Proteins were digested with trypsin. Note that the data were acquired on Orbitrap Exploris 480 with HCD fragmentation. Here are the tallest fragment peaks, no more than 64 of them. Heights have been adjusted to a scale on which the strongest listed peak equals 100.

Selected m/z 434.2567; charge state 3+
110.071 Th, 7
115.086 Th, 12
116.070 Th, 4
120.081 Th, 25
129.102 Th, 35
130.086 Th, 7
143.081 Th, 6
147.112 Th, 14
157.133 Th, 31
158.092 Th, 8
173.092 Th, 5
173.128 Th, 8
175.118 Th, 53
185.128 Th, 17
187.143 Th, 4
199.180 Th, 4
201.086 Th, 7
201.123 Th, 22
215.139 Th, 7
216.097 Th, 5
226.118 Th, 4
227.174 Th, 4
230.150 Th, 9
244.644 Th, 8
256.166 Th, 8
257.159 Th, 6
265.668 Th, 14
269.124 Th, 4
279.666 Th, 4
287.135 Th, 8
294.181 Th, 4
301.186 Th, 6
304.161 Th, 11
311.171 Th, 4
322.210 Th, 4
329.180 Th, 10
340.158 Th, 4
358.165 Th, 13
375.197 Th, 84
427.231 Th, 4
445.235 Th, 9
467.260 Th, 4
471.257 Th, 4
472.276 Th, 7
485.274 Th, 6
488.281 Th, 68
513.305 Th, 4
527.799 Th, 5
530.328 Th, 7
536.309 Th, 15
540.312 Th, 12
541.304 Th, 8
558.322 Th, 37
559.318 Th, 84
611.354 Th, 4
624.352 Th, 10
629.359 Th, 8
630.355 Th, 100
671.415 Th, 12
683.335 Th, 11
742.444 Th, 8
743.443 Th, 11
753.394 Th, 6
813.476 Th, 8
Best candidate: TKQSLIAAIAER
Match confidence: confident
Not ruled out: none
Modifications: none; Molecular formula: C56H101N17O18; Share of listed intensity explained: 76%; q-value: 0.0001; Measured neutral mass: 1299.748 Da; Order not shown by the fragments: T1-K2
Peak annotations: AA-CO internal at 115.086; AA internal at 143.081; IA-CO internal at 157.133; y1-NH3+ at 158.092; AE-CO internal at 173.092; SL-CO internal at 173.128; y1+ at 175.118; IA internal at 185.128; LI-CO internal at 199.180; AE internal at 201.086; SL internal at 201.123; QS internal at 216.097; LI internal at 227.174; b2+ at 230.150; y4++ at 244.644; IAA internal at 256.166; KQ internal at 257.159; b5++ at 279.666; y2-NH3+ at 287.135; y2+ at 304.161; QSL-H2O internal at 311.171; QSL internal at 329.180; y3+ at 375.197; b4-H2O+ at 427.231; b4+ at 445.235; y4-NH3+ at 471.257; y9++ at 472.276; y4+ at 488.281; y10-NH3++ at 527.799; a5+ at 530.328; y10++ at 536.309; b5-H2O+ at 540.312; b5+ at 558.322; y5+ at 559.318; y6+ at 630.355; b7+ at 742.444; y7+ at 743.443; b8+ at 813.476